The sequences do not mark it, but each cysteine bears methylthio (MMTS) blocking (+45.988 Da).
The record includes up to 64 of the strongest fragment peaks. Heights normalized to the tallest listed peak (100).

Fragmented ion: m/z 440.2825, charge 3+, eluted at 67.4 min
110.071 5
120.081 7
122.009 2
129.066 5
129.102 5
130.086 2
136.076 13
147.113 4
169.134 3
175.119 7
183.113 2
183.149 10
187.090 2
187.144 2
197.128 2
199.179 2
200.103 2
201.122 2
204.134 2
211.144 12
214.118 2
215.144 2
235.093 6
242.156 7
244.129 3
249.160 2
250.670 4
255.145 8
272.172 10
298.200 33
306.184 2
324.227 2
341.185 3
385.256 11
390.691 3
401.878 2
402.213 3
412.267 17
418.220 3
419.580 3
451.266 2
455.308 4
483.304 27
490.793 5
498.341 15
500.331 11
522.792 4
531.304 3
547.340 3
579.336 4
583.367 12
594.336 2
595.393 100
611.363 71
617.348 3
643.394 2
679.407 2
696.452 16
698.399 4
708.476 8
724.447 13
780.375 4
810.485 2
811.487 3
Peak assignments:
mz,ion
175.119,y1 +R
272.172,y2 +P
385.256,y3 +I
498.341,y4 +L
595.393,y5 +P
298.200,y5++
708.476,y6 +L
412.267,b4
483.304,b5 +A
242.156,b5++
611.363,b6 +Q
306.184,b6++
724.447,b7 +L
255.145,y2-NH3
594.336,b6-NH3
455.308,a5
583.367,a6
696.452,a7
183.149,internal-LP-CO
200.103,internal-AQ
211.144,internal-LP
324.227,internal-LPL
Peptide: RALAAQLPLIPR 99%
Calculated mass: 1317.8245 Da
Matched intensity: 73%
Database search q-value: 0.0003
Protein match: Oxaloacetate tautomerase Fahd2a, mitochondrial (Fahd2a, B2RYW9)
Residues whose order the peaks leave open: R1-A4

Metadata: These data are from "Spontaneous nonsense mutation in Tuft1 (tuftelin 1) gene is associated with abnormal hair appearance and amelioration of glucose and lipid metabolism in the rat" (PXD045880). Sample source (organism): Rattus norvegicus. Peptides were generated by digestion with trypsin. The mass spectrometer used was Orbitrap Exploris 480, with HCD as the fragmentation method.